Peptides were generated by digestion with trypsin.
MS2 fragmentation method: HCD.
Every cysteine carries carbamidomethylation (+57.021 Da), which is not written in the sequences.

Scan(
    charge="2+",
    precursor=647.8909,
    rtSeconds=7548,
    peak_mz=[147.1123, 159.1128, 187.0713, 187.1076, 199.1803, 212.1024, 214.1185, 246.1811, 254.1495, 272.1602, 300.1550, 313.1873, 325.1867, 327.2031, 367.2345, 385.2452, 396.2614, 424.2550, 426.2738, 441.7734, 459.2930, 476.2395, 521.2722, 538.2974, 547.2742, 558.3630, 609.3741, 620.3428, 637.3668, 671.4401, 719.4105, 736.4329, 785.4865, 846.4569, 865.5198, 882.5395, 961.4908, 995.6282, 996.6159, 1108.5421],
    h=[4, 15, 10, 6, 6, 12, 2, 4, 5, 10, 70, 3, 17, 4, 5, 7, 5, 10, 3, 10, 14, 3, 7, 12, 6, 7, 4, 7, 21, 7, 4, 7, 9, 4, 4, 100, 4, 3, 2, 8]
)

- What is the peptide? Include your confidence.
  1. ADLIPNLVNVVK	very high

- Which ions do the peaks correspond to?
  y1 147.1123, y2 246.1811, y4 459.2930, y5 558.3630, y6 671.4401, y7 785.4865, y8 882.5395, y8^2 441.7734, y9 995.6282, b2 187.0713, b3 300.1550, y8-NH3 865.5198, b7-H2O 719.4105, a3 272.1602, internal-PN 212.1024, internal-VN 214.1185, internal-VNV 313.1873, internal-IPN 325.1867, internal-NLV 327.2031, internal-PNLV 424.2550, internal-LVNV 426.2738, internal-PNLVN 538.2974, internal-PNLVNV 637.3668

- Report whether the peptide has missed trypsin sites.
  No site was missed.

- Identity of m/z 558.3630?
  The signal at m/z 558.3630 corresponds to y5, namely the last 5 residues (VNVVK), charge 1+.

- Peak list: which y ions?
  y1, y2, y4, y5, y6, y7, y8 and y9.

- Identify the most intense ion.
  The ion at m/z 882.5395 is y8, corresponding to the last 8 residues (PNLVNVVK), charge 1+.